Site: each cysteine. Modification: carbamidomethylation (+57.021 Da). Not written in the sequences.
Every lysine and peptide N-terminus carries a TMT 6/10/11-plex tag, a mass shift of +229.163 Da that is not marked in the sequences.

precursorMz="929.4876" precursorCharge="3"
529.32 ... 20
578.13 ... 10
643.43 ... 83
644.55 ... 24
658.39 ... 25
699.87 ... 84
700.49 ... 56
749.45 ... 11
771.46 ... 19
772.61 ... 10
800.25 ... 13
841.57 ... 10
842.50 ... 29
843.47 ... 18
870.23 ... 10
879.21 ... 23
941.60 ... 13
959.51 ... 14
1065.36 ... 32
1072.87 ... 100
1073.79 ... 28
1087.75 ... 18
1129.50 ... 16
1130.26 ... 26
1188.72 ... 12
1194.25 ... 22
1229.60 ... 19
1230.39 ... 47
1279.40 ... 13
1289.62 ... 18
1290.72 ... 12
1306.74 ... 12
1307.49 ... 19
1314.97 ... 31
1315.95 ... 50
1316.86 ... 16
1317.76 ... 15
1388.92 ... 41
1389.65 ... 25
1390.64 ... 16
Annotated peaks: 529.32 (b(3)), 578.13 (b(9)(2+)), 643.43 (y(5)), 644.55 (y(5) 13C), 658.39 (b(4)), 699.87 (b(11)(2+)), 749.45 (b(12)(2+)), 771.46 (b(5)), 772.61 (b(5) 13C), 800.25 (b(13)(2+)), 841.57 (b(14)-18(2+)), 842.50 (b(6)), 843.47 (b(6) 13C), 870.23 (b(15)-18(2+)), 879.21 (b(15)(2+)), 941.60 (b(7)), 959.51 (y(8)), 1065.36 (y(20)(2+)), 1072.87 (b(19)(2+)), 1129.50 (y(21)(2+) or b(20)(2+)), 1188.72 (y(11)), 1194.25 (y(22)(2+)), 1229.60 (y(23)(2+)), 1289.62 (y(12)), 1290.72 (y(12) 13C), 1306.74 (b(23)(2+)), 1388.92 (y(13))
Proposed sequence: VAEELAVGREDVTTGASNDLQQVR (confidence 99%)
Modified residues: only the fixed ones
Calculated monoisotopic mass: 2785.4409 Da
Precursor mass error: +0.0 ppm
Share of listed intensity explained: 66%
Bonds covered: 15 of 23
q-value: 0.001
Measured neutral mass: 2785.441 Da
Stretches of unproven order: G8-R9, E10-D11, T14-G15, S17-D19, L20-V23

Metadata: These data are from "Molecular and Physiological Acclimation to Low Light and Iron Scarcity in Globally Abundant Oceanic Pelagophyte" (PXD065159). Source species: Pelagomonas calceolata. Recorded for this sample: strain: CCMP1756; material: cells; medium: Aquil synthetic seawater; mixed conditions: iron replete, deplete and resupply at high and low light, day and night, plus pooled reference; fraction: 10. Proteolysis: trypsin. Fragment spectra were generated by CID and measured on LTQ Orbitrap Velos. Fragment masses are of low resolution, good to about 0.5 m/z.